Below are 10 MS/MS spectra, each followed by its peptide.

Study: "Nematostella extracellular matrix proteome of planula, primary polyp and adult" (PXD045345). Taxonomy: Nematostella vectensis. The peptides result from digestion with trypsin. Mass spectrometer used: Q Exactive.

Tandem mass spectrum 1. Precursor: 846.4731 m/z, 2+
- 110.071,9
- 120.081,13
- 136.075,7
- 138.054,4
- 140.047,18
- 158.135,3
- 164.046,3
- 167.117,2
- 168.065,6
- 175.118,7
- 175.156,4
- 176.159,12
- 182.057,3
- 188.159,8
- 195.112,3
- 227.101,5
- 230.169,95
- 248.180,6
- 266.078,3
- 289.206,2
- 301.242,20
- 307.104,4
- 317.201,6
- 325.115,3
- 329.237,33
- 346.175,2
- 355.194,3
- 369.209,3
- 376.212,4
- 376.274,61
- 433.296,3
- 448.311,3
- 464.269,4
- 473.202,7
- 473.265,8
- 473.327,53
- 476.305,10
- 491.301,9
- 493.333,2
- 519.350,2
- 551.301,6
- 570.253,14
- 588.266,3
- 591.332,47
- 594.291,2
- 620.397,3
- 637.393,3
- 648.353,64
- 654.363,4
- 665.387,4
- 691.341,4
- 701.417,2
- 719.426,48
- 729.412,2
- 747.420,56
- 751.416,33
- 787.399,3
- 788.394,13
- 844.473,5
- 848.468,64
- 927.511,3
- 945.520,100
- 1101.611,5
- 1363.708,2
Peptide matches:
#1 [TMT6plex]-VFDGVPPPYDK[TMT6plex] [secure]
Mods: a TMT 6/10/11-plex tag on the N-terminus and a TMT 6/10/11-plex tag on K11; Matched intensity: 76%; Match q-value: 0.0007; Precursor neutral mass: 1690.932 Da
Annotation:
- 110.071,9 n/a
- 120.081,13 immonium F
- 136.075,7 immonium Y
- 138.054,4 n/a
- 140.047,18 n/a
- 158.135,3 n/a
- 164.046,3 n/a
- 167.117,2 internal PP-CO
- 168.065,6 n/a
- 175.118,7 n/a
- 175.156,4 n/a
- 176.159,12 n/a
- 182.057,3 n/a
- 188.159,8 n/a
- 195.112,3 internal PP
- 227.101,5 n/a
- 230.169,95 cleaved tag
- 248.180,6 n/a
- 266.078,3 n/a
- 289.206,2 n/a
- 301.242,20 a1
- 307.104,4 n/a
- 317.201,6 n/a
- 325.115,3 n/a
- 329.237,33 b1
- 346.175,2 n/a
- 355.194,3 n/a
- 369.209,3 n/a
- 376.212,4 n/a
- 376.274,61 y1
- 433.296,3 n/a
- 448.311,3 a2
- 464.269,4 n/a
- 473.202,7 internal PPYD
- 473.265,8 y6 2+
- 473.327,53 n/a
- 476.305,10 b2
- 491.301,9 y2
- 493.333,2 n/a
- 519.350,2 n/a
- 551.301,6 n/a
- 570.253,14 internal PPPYD
- 588.266,3 n/a
- 591.332,47 b3
- 594.291,2 n/a
- 620.397,3 n/a
- 637.393,3 n/a
- 648.353,64 b4
- 654.363,4 y3
- 665.387,4 n/a
- 691.341,4 n/a
- 701.417,2 n/a
- 719.426,48 a5
- 729.412,2 b5-H2O
- 747.420,56 b5
- 751.416,33 y4
- 787.399,3 n/a
- 788.394,13 n/a
- 844.473,5 b6
- 848.468,64 y5
- 927.511,3 y6-H2O
- 945.520,100 y6
- 1101.611,5 y8
- 1363.708,2 y10

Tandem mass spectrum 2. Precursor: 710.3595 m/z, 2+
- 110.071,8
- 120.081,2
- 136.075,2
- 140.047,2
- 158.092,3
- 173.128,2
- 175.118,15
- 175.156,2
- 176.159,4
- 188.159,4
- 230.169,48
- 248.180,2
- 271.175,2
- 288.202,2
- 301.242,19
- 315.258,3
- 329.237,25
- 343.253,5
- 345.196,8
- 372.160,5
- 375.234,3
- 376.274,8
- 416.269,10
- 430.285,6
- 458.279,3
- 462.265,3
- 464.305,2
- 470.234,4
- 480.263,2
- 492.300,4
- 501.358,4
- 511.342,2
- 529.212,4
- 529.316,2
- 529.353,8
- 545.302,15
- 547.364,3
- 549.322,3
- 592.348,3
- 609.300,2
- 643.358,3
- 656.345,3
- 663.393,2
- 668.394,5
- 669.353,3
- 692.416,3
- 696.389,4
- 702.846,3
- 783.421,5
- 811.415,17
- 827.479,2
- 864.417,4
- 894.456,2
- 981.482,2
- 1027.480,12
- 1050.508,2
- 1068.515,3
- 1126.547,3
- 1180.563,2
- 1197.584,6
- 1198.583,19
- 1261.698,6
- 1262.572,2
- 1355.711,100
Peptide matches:
#1 [TMT6plex]-VYGFDM[Oxidation]SSIR [secure]
Mods: a TMT 6/10/11-plex tag on the N-terminus and oxidation on M6; Matched intensity: 44%; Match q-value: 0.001; Precursor neutral mass: 1418.704 Da
Annotation:
- 110.071,8 n/a
- 120.081,2 immonium F
- 136.075,2 immonium Y
- 140.047,2 n/a
- 158.092,3 y1-NH3
- 173.128,2 n/a
- 175.118,15 y1
- 175.156,2 n/a
- 176.159,4 n/a
- 188.159,4 n/a
- 230.169,48 cleaved tag
- 248.180,2 n/a
- 271.175,2 y2-NH3
- 288.202,2 y2
- 301.242,19 a1
- 315.258,3 n/a
- 329.237,25 b1
- 343.253,5 n/a
- 345.196,8 n/a
- 372.160,5 n/a
- 375.234,3 y3
- 376.274,8 n/a
- 416.269,10 n/a
- 430.285,6 n/a
- 458.279,3 n/a
- 462.265,3 y4
- 464.305,2 a2
- 470.234,4 n/a
- 480.263,2 n/a
- 492.300,4 b2
- 501.358,4 n/a
- 511.342,2 n/a
- 529.212,4 n/a
- 529.316,2 n/a
- 529.353,8 n/a
- 545.302,15 y5-CH4SO
- 547.364,3 n/a
- 549.322,3 b3
- 592.348,3 n/a
- 609.300,2 y5
- 643.358,3 n/a
- 656.345,3 n/a
- 663.393,2 n/a
- 668.394,5 a4
- 669.353,3 n/a
- 692.416,3 n/a
- 696.389,4 b4
- 702.846,3 n/a
- 783.421,5 a5
- 811.415,17 b5
- 827.479,2 n/a
- 864.417,4 y8-CH4SO
- 894.456,2 b6-CH4SO
- 981.482,2 b7-CH4SO
- 1027.480,12 b7-H2O
- 1050.508,2 n/a
- 1068.515,3 b8-CH4SO
- 1126.547,3 n/a
- 1180.563,2 n/a
- 1197.584,6 n/a
- 1198.583,19 n/a
- 1261.698,6 n/a
- 1262.572,2 n/a
- 1355.711,100 n/a

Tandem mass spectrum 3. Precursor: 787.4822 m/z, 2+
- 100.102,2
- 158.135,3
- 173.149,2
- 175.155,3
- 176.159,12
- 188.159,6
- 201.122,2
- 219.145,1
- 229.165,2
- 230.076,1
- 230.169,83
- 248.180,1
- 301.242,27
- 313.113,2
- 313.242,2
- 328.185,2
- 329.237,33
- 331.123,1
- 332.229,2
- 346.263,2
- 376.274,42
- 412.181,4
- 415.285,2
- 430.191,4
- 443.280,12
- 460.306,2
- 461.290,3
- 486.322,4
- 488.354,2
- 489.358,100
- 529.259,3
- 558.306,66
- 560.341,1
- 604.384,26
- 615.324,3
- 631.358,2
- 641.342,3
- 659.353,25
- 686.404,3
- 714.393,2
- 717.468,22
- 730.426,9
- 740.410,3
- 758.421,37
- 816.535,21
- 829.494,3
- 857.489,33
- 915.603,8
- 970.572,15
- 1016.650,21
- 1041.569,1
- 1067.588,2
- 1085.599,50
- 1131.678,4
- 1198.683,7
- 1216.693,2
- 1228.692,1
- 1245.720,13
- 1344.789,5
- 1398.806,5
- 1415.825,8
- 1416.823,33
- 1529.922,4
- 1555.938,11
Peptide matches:
#1 [TMT6plex]-VNDTVVIDIK[TMT6plex] [secure]
Mods: a TMT 6/10/11-plex tag on the N-terminus and a TMT 6/10/11-plex tag on K10; Matched intensity: 83%; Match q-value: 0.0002; Precursor neutral mass: 1572.950 Da
Annotation:
- 100.102,2 n/a
- 158.135,3 n/a
- 173.149,2 n/a
- 175.155,3 n/a
- 176.159,12 n/a
- 188.159,6 n/a
- 201.122,2 internal TV
- 219.145,1 n/a
- 229.165,2 n/a
- 230.076,1 internal ND
- 230.169,83 cleaved tag
- 248.180,1 n/a
- 301.242,27 a1
- 313.113,2 internal NDT-H2O
- 313.242,2 n/a
- 328.185,2 internal VID
- 329.237,33 b1
- 331.123,1 internal NDT
- 332.229,2 n/a
- 346.263,2 n/a
- 376.274,42 y1
- 412.181,4 n/a
- 415.285,2 a2
- 430.191,4 internal NDTV
- 443.280,12 b2
- 460.306,2 n/a
- 461.290,3 n/a
- 486.322,4 n/a
- 488.354,2 n/a
- 489.358,100 y2
- 529.259,3 n/a
- 558.306,66 b3
- 560.341,1 n/a
- 604.384,26 y3
- 615.324,3 n/a
- 631.358,2 a4
- 641.342,3 b4-H2O
- 659.353,25 b4
- 686.404,3 n/a
- 714.393,2 n/a
- 717.468,22 y4
- 730.426,9 a5
- 740.410,3 b5-H2O
- 758.421,37 b5
- 816.535,21 y5
- 829.494,3 a6
- 857.489,33 b6
- 915.603,8 y6
- 970.572,15 b7
- 1016.650,21 y7
- 1041.569,1 n/a
- 1067.588,2 b8-H2O
- 1085.599,50 b8
- 1131.678,4 y8
- 1198.683,7 b9
- 1216.693,2 n/a
- 1228.692,1 y9-NH3
- 1245.720,13 y9
- 1344.789,5 n/a
- 1398.806,5 n/a
- 1415.825,8 n/a
- 1416.823,33 n/a
- 1529.922,4 n/a
- 1555.938,11 n/a

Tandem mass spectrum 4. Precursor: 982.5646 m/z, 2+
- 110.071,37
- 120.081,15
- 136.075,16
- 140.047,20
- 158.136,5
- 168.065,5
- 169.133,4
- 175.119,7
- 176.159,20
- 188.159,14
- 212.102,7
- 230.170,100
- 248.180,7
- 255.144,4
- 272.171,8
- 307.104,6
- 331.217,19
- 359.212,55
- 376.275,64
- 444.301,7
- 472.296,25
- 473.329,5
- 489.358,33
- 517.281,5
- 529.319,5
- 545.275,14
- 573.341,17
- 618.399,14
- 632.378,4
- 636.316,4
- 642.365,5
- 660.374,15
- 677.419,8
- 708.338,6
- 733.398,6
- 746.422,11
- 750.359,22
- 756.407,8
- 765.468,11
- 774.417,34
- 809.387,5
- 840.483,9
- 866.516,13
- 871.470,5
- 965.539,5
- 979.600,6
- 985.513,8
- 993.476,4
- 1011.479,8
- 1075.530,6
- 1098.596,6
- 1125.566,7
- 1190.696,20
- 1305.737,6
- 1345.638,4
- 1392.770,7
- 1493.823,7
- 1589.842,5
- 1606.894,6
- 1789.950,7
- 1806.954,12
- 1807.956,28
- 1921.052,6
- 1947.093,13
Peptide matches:
#1 [TMT6plex]-ELTSNPNLTFELK[TMT6plex] [probable]
Mods: a TMT 6/10/11-plex tag on the N-terminus and a TMT 6/10/11-plex tag on K13; Matched intensity: 58%; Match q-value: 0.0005; Precursor neutral mass: 1963.115 Da
Annotation:
- 110.071,37 n/a
- 120.081,15 immonium F
- 136.075,16 n/a
- 140.047,20 n/a
- 158.136,5 n/a
- 168.065,5 n/a
- 169.133,4 n/a
- 175.119,7 n/a
- 176.159,20 n/a
- 188.159,14 n/a
- 212.102,7 internal NP
- 230.170,100 cleaved tag
- 248.180,7 n/a
- 255.144,4 n/a
- 272.171,8 n/a
- 307.104,6 n/a
- 331.217,19 a1
- 359.212,55 b1
- 376.275,64 y1
- 444.301,7 a2
- 472.296,25 b2
- 473.329,5 n/a
- 489.358,33 y2
- 517.281,5 n/a
- 529.319,5 n/a
- 545.275,14 n/a
- 573.341,17 b3
- 618.399,14 y3
- 632.378,4 a4
- 636.316,4 n/a
- 642.365,5 b4-H2O
- 660.374,15 b4
- 677.419,8 n/a
- 708.338,6 n/a
- 733.398,6 n/a
- 746.422,11 a5
- 750.359,22 n/a
- 756.407,8 b5-H2O
- 765.468,11 y4
- 774.417,34 b5
- 809.387,5 n/a
- 840.483,9 n/a
- 866.516,13 y5
- 871.470,5 b6
- 965.539,5 n/a
- 979.600,6 y6
- 985.513,8 b7
- 993.476,4 n/a
- 1011.479,8 n/a
- 1075.530,6 n/a
- 1098.596,6 b8
- 1125.566,7 n/a
- 1190.696,20 y8
- 1305.737,6 n/a
- 1345.638,4 n/a
- 1392.770,7 n/a
- 1493.823,7 n/a
- 1589.842,5 n/a
- 1606.894,6 n/a
- 1789.950,7 n/a
- 1806.954,12 n/a
- 1807.956,28 n/a
- 1921.052,6 n/a
- 1947.093,13 n/a

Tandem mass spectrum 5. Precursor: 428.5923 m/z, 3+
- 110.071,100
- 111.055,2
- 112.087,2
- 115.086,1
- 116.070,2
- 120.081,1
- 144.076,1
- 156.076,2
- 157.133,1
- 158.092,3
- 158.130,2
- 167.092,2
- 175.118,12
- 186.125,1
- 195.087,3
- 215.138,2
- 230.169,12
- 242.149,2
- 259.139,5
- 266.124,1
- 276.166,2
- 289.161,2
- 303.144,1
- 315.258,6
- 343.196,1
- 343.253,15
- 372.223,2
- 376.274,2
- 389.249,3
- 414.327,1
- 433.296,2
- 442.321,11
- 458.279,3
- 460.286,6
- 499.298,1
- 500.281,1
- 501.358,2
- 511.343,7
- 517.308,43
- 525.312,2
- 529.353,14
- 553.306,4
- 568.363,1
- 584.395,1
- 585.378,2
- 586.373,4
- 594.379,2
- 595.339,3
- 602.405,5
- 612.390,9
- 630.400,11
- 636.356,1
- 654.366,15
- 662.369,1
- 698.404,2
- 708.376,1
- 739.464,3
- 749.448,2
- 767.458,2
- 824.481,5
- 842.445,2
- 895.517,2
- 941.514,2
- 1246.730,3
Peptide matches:
#1 [TMT6plex]-SSLLHQLTR [secure]
Mods: a TMT 6/10/11-plex tag on the N-terminus; Matched intensity: 67%; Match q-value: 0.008; Precursor neutral mass: 1282.755 Da
Annotation:
- 110.071,100 immonium H
- 111.055,2 n/a
- 112.087,2 immonium R-NH3
- 115.086,1 n/a
- 116.070,2 n/a
- 120.081,1 n/a
- 144.076,1 n/a
- 156.076,2 n/a
- 157.133,1 n/a
- 158.092,3 y1-NH3
- 158.130,2 n/a
- 167.092,2 n/a
- 175.118,12 y1
- 186.125,1 y3-H2O 2+
- 195.087,3 n/a
- 215.138,2 internal LT
- 230.169,12 cleaved tag
- 242.149,2 internal QL
- 259.139,5 y2-NH3
- 266.124,1 internal HQ
- 276.166,2 y2
- 289.161,2 n/a
- 303.144,1 n/a
- 315.258,6 n/a
- 343.196,1 internal QLT
- 343.253,15 n/a
- 372.223,2 y3-NH3
- 376.274,2 n/a
- 389.249,3 y3
- 414.327,1 n/a
- 433.296,2 n/a
- 442.321,11 n/a
- 458.279,3 n/a
- 460.286,6 n/a
- 499.298,1 y4-H2O
- 500.281,1 y4-NH3
- 501.358,2 n/a
- 511.343,7 n/a
- 517.308,43 y4
- 525.312,2 n/a
- 529.353,14 n/a
- 553.306,4 n/a
- 568.363,1 n/a
- 584.395,1 n/a
- 585.378,2 n/a
- 586.373,4 n/a
- 594.379,2 n/a
- 595.339,3 n/a
- 602.405,5 a4
- 612.390,9 b4-H2O
- 630.400,11 b4
- 636.356,1 y5-H2O
- 654.366,15 y5
- 662.369,1 n/a
- 698.404,2 n/a
- 708.376,1 n/a
- 739.464,3 a5
- 749.448,2 b5-H2O
- 767.458,2 b5
- 824.481,5 n/a
- 842.445,2 n/a
- 895.517,2 b6
- 941.514,2 n/a
- 1246.730,3 n/a

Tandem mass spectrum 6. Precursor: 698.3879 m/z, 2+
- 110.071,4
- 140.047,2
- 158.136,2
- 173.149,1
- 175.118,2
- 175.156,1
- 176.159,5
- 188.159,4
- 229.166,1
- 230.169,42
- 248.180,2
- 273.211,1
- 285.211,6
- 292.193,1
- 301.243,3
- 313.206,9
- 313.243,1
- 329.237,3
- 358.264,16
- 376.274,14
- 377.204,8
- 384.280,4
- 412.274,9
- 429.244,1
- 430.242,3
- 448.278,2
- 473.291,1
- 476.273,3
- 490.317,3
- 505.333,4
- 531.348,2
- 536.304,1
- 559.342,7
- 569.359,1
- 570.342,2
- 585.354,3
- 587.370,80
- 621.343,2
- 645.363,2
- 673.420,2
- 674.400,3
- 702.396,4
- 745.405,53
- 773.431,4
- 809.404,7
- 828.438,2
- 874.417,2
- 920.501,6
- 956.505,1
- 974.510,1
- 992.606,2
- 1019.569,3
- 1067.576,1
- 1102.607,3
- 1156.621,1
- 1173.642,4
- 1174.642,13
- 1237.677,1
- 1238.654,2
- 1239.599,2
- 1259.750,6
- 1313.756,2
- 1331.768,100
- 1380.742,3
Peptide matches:
#1 [TMT6plex]-M[Oxidation]VFADPNK[TMT6plex] [secure]
Mods: a TMT 6/10/11-plex tag on the N-terminus, oxidation on M1 and a TMT 6/10/11-plex tag on K8; Matched intensity: 54%; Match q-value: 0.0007; Precursor neutral mass: 1394.761 Da
Annotation:
- 110.071,4 n/a
- 140.047,2 n/a
- 158.136,2 n/a
- 173.149,1 n/a
- 175.118,2 n/a
- 175.156,1 n/a
- 176.159,5 n/a
- 188.159,4 n/a
- 229.166,1 n/a
- 230.169,42 cleaved tag
- 248.180,2 n/a
- 273.211,1 n/a
- 285.211,6 n/a
- 292.193,1 n/a
- 301.243,3 n/a
- 313.206,9 n/a
- 313.243,1 n/a
- 329.237,3 n/a
- 358.264,16 y1-H2O
- 376.274,14 y1
- 377.204,8 b1
- 384.280,4 n/a
- 412.274,9 b2-CH4SO
- 429.244,1 n/a
- 430.242,3 n/a
- 448.278,2 a2
- 473.291,1 y2-NH3
- 476.273,3 b2
- 490.317,3 y2
- 505.333,4 n/a
- 531.348,2 n/a
- 536.304,1 n/a
- 559.342,7 b3-CH4SO
- 569.359,1 y3-H2O
- 570.342,2 y3-NH3
- 585.354,3 n/a
- 587.370,80 y3
- 621.343,2 n/a
- 645.363,2 n/a
- 673.420,2 n/a
- 674.400,3 n/a
- 702.396,4 y4
- 745.405,53 b5-CH4SO
- 773.431,4 y5
- 809.404,7 b5
- 828.438,2 n/a
- 874.417,2 n/a
- 920.501,6 y6
- 956.505,1 b7-CH4SO
- 974.510,1 n/a
- 992.606,2 n/a
- 1019.569,3 y7
- 1067.576,1 n/a
- 1102.607,3 n/a
- 1156.621,1 n/a
- 1173.642,4 n/a
- 1174.642,13 n/a
- 1237.677,1 n/a
- 1238.654,2 n/a
- 1239.599,2 n/a
- 1259.750,6 n/a
- 1313.756,2 n/a
- 1331.768,100 n/a
- 1380.742,3 n/a

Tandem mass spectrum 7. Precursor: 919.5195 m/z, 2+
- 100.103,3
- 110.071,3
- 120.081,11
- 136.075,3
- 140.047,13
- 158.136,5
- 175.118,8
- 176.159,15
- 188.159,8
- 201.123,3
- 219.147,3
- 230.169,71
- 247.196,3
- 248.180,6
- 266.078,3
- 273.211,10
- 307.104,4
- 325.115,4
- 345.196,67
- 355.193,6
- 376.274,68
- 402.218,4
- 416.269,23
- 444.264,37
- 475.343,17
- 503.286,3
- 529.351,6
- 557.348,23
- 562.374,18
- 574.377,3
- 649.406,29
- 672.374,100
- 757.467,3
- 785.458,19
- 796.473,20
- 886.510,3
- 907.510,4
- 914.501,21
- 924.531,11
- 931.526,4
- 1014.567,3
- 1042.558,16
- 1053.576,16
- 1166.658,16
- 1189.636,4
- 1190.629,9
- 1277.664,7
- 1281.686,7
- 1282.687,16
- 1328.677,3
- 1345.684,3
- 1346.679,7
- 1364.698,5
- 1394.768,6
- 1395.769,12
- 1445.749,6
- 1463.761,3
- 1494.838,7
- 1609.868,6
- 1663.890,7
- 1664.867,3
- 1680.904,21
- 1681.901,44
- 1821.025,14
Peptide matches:
#1 [TMT6plex]-DVLDIEQFSSVK[TMT6plex] [secure]
Mods: a TMT 6/10/11-plex tag on the N-terminus and a TMT 6/10/11-plex tag on K12; Matched intensity: 68%; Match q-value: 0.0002; Precursor neutral mass: 1837.024 Da
Annotation:
- 100.103,3 n/a
- 110.071,3 n/a
- 120.081,11 immonium F
- 136.075,3 n/a
- 140.047,13 n/a
- 158.136,5 n/a
- 175.118,8 n/a
- 176.159,15 n/a
- 188.159,8 n/a
- 201.123,3 n/a
- 219.147,3 n/a
- 230.169,71 cleaved tag
- 247.196,3 n/a
- 248.180,6 n/a
- 266.078,3 n/a
- 273.211,10 n/a
- 307.104,4 n/a
- 325.115,4 n/a
- 345.196,67 b1
- 355.193,6 n/a
- 376.274,68 y1
- 402.218,4 n/a
- 416.269,23 a2
- 444.264,37 b2
- 475.343,17 y2
- 503.286,3 n/a
- 529.351,6 a3
- 557.348,23 b3
- 562.374,18 y3
- 574.377,3 n/a
- 649.406,29 y4
- 672.374,100 b4
- 757.467,3 a5
- 785.458,19 b5
- 796.473,20 y5
- 886.510,3 a6
- 907.510,4 y6-NH3
- 914.501,21 b6
- 924.531,11 y6
- 931.526,4 n/a
- 1014.567,3 a7
- 1042.558,16 b7
- 1053.576,16 y7
- 1166.658,16 y8
- 1189.636,4 b8
- 1190.629,9 n/a
- 1277.664,7 n/a
- 1281.686,7 y9
- 1282.687,16 n/a
- 1328.677,3 n/a
- 1345.684,3 b10-H2O
- 1346.679,7 n/a
- 1364.698,5 n/a
- 1394.768,6 y10
- 1395.769,12 n/a
- 1445.749,6 n/a
- 1463.761,3 n/a
- 1494.838,7 n/a
- 1609.868,6 n/a
- 1663.890,7 n/a
- 1664.867,3 n/a
- 1680.904,21 n/a
- 1681.901,44 n/a
- 1821.025,14 n/a

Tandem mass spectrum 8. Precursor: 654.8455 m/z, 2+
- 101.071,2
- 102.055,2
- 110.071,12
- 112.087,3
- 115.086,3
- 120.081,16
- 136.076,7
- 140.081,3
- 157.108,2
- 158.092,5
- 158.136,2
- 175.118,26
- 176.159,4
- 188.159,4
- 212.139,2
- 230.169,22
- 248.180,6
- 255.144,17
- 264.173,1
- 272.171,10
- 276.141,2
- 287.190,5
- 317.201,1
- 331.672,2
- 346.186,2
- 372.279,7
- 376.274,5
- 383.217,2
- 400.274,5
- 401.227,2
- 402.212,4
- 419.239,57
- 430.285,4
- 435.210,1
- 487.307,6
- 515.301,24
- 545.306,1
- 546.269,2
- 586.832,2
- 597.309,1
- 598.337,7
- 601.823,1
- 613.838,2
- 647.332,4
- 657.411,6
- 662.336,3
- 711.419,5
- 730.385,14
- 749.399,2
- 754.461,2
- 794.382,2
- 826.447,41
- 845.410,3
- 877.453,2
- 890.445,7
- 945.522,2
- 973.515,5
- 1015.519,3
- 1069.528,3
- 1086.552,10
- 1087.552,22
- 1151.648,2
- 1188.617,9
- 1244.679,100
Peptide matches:
#1 [TMT6plex]-GIDM[Oxidation]IDFPR [secure]
Mods: a TMT 6/10/11-plex tag on the N-terminus and oxidation on M4; Matched intensity: 55%; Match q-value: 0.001; Precursor neutral mass: 1307.676 Da
Annotation:
- 101.071,2 n/a
- 102.055,2 n/a
- 110.071,12 n/a
- 112.087,3 immonium R-NH3
- 115.086,3 n/a
- 120.081,16 immonium F
- 136.076,7 n/a
- 140.081,3 n/a
- 157.108,2 y1-H2O
- 158.092,5 y1-NH3
- 158.136,2 n/a
- 175.118,26 y1
- 176.159,4 n/a
- 188.159,4 n/a
- 212.139,2 n/a
- 230.169,22 cleaved tag
- 248.180,6 n/a
- 255.144,17 y2-NH3
- 264.173,1 n/a
- 272.171,10 y2
- 276.141,2 n/a
- 287.190,5 b1
- 317.201,1 n/a
- 331.672,2 n/a
- 346.186,2 n/a
- 372.279,7 a2
- 376.274,5 n/a
- 383.217,2 n/a
- 400.274,5 b2
- 401.227,2 y3-H2O
- 402.212,4 y3-NH3
- 419.239,57 y3
- 430.285,4 n/a
- 435.210,1 n/a
- 487.307,6 a3
- 515.301,24 b3
- 545.306,1 n/a
- 546.269,2 n/a
- 586.832,2 n/a
- 597.309,1 n/a
- 598.337,7 b4-CH4SO
- 601.823,1 n/a
- 613.838,2 n/a
- 647.332,4 n/a
- 657.411,6 n/a
- 662.336,3 b4
- 711.419,5 b5-CH4SO
- 730.385,14 y6-CH4SO
- 749.399,2 n/a
- 754.461,2 n/a
- 794.382,2 y6
- 826.447,41 b6-CH4SO
- 845.410,3 y7-CH4SO
- 877.453,2 n/a
- 890.445,7 b6
- 945.522,2 n/a
- 973.515,5 b7-CH4SO
- 1015.519,3 n/a
- 1069.528,3 n/a
- 1086.552,10 n/a
- 1087.552,22 n/a
- 1151.648,2 n/a
- 1188.617,9 n/a
- 1244.679,100 n/a

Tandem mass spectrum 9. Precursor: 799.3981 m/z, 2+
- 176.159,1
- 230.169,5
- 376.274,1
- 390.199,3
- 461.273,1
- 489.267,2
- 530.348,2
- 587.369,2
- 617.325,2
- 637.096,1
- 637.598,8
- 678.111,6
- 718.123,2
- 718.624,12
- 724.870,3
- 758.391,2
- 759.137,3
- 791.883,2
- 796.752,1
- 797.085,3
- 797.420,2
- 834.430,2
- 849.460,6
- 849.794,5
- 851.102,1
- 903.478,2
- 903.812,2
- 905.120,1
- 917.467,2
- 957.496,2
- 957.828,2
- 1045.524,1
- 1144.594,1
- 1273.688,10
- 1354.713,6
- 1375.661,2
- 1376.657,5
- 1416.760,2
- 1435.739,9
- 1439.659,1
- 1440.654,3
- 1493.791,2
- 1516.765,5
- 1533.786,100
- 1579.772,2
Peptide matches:
#1 [TMT6plex]-C[Carbamidomethyl]VQM[Oxidation]SC[Carbamidomethyl]GPGK[TMT6plex] [probable]
Mods: a TMT 6/10/11-plex tag on the N-terminus, carbamidomethylation on C1, oxidation on M4, carbamidomethylation on C6 and a TMT 6/10/11-plex tag on K10; Matched intensity: 11%; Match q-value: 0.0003; Precursor neutral mass: 1596.782 Da
Annotation:
- 176.159,1 n/a
- 230.169,5 cleaved tag
- 376.274,1 y1
- 390.199,3 b1
- 461.273,1 a2
- 489.267,2 b2
- 530.348,2 y3
- 587.369,2 y4
- 617.325,2 b3
- 637.096,1 n/a
- 637.598,8 n/a
- 678.111,6 n/a
- 718.123,2 n/a
- 718.624,12 n/a
- 724.870,3 n/a
- 758.391,2 n/a
- 759.137,3 n/a
- 791.883,2 n/a
- 796.752,1 n/a
- 797.085,3 n/a
- 797.420,2 n/a
- 834.430,2 y6
- 849.460,6 n/a
- 849.794,5 n/a
- 851.102,1 n/a
- 903.478,2 n/a
- 903.812,2 n/a
- 905.120,1 n/a
- 917.467,2 y7-CH4SO
- 957.496,2 n/a
- 957.828,2 n/a
- 1045.524,1 y8-CH4SO
- 1144.594,1 y9-CH4SO
- 1273.688,10 n/a
- 1354.713,6 n/a
- 1375.661,2 n/a
- 1376.657,5 n/a
- 1416.760,2 n/a
- 1435.739,9 n/a
- 1439.659,1 n/a
- 1440.654,3 n/a
- 1493.791,2 n/a
- 1516.765,5 n/a
- 1533.786,100 n/a
- 1579.772,2 n/a

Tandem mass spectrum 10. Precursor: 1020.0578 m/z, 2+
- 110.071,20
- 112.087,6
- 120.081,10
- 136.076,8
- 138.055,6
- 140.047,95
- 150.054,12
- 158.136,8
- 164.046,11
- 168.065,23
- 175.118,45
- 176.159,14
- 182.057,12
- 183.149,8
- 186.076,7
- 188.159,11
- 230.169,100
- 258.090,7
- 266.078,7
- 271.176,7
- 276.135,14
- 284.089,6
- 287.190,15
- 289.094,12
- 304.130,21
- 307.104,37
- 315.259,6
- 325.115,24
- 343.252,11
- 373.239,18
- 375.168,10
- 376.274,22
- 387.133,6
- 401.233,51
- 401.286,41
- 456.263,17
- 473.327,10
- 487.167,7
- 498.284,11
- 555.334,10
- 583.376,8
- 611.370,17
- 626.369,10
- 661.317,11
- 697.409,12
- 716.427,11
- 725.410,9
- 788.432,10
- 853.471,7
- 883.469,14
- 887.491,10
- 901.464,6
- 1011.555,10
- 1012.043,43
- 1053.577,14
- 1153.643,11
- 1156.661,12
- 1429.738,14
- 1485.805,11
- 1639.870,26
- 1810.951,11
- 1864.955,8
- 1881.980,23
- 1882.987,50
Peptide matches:
#1 [TMT6plex]-GNPLNQNLNESLDILR [secure]
Mods: a TMT 6/10/11-plex tag on the N-terminus; Matched intensity: 31%; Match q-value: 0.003; Precursor neutral mass: 2038.101 Da
Annotation:
- 110.071,20 n/a
- 112.087,6 immonium R-NH3
- 120.081,10 n/a
- 136.076,8 n/a
- 138.055,6 n/a
- 140.047,95 n/a
- 150.054,12 n/a
- 158.136,8 n/a
- 164.046,11 n/a
- 168.065,23 n/a
- 175.118,45 y1
- 176.159,14 n/a
- 182.057,12 n/a
- 183.149,8 n/a
- 186.076,7 n/a
- 188.159,11 n/a
- 230.169,100 cleaved tag
- 258.090,7 n/a
- 266.078,7 n/a
- 271.176,7 y2-NH3
- 276.135,14 n/a
- 284.089,6 n/a
- 287.190,15 b1
- 289.094,12 n/a
- 304.130,21 n/a
- 307.104,37 n/a
- 315.259,6 n/a
- 325.115,24 n/a
- 343.252,11 n/a
- 373.239,18 a2
- 375.168,10 n/a
- 376.274,22 n/a
- 387.133,6 n/a
- 401.233,51 b2
- 401.286,41 y3
- 456.263,17 n/a
- 473.327,10 n/a
- 487.167,7 n/a
- 498.284,11 b3
- 555.334,10 n/a
- 583.376,8 a4
- 611.370,17 b4
- 626.369,10 n/a
- 661.317,11 n/a
- 697.409,12 n/a
- 716.427,11 y6
- 725.410,9 b5
- 788.432,10 n/a
- 853.471,7 b6
- 883.469,14 n/a
- 887.491,10 n/a
- 901.464,6 n/a
- 1011.555,10 n/a
- 1012.043,43 n/a
- 1053.577,14 n/a
- 1153.643,11 n/a
- 1156.661,12 n/a
- 1429.738,14 n/a
- 1485.805,11 n/a
- 1639.870,26 n/a
- 1810.951,11 n/a
- 1864.955,8 n/a
- 1881.980,23 n/a
- 1882.987,50 n/a